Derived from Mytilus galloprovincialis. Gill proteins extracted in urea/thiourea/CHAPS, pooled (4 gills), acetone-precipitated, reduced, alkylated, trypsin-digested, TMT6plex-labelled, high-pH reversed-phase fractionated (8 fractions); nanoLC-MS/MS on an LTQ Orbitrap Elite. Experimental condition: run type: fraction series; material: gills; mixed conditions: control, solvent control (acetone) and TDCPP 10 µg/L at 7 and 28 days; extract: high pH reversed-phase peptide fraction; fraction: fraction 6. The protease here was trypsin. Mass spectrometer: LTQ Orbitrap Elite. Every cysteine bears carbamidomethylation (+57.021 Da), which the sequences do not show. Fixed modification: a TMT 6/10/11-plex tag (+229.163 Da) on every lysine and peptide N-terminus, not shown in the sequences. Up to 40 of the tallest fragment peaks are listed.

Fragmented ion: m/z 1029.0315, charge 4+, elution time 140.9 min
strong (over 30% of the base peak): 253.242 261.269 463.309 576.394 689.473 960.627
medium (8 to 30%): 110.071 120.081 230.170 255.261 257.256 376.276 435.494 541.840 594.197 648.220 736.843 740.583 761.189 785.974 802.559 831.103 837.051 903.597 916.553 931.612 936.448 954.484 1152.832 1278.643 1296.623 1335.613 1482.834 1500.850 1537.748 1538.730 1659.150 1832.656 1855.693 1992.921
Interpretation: KEAESCDCVQGFQLTHSLGGGTGAGM(+15.99)GTLLISK, fairly high
Molecular formula: C166[13C]12H293N44[15N]3O57S3 | Calculated mass: 4112.0949 Da | Explained intensity: 51% | Bonds covered: 10 of 32 | Protein: Tubulin beta chain (MGAL_10B069054, A0A8B6BWE2) | Precursor neutral mass: 4112.097 Da | Residues whose order the peaks leave open: K1-E4, S5-D7, C8-V9, Q10-M26
Fragment assignments: 376.28 is y1 | 463.31 is y2 | 576.39 is y3 | 689.47 is y4 | 802.56 is y5 | 903.60 is y6 | 960.63 is y7 | 916.55 is b4 | 1278.64 is b7 | 1537.75 is b9 | 110.07 is immonium H | 120.08 is immonium F | 230.17 is intact tag